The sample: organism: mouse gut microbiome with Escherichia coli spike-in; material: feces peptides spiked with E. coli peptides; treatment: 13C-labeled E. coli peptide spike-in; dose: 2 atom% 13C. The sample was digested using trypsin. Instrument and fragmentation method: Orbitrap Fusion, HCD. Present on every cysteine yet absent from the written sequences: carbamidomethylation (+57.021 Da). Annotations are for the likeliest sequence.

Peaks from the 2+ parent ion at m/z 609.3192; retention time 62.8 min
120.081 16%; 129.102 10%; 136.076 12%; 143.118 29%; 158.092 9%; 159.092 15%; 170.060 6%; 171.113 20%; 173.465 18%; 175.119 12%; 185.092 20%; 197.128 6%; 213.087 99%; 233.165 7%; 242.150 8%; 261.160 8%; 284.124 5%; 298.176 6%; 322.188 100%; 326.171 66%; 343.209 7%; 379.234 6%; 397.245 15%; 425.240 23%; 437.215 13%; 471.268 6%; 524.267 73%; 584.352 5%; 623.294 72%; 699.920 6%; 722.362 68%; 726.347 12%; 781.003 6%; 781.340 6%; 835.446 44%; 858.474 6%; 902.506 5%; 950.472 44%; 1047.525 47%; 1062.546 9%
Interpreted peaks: [(175.119, "y1 +R"), (322.188, "y2 +F"), (437.215, "y3 +D"), (623.294, "y4 +W"), (722.362, "y5 +V"), (835.446, "y6 +I"), (950.472, "y7 +D"), (1047.525, "y8 +P"), (524.267, "y8^2"), (171.113, "b2 +VA"), (158.092, "y1-NH3"), (143.118, "a2"), (185.092, "int(PD-CO)"), (213.087, "int(PD)"), (284.124, "int(APD)"), (326.171, "int(PDI)"), (425.240, "int(PDIV)"), (726.347, "int(PDIVWD)"), (120.081, "F immonium"), (159.092, "W immonium")]
Peptide matches: {"VAPDIVWDFR": "99%"}
Mods: none | Mass error: -0.2 ppm | Share of listed intensity explained: 83% | Backbone bonds with an ion: 8 of 9 | Cleavage: one end was not made by the enzyme | Order not fixed by the main ion series: V1-A2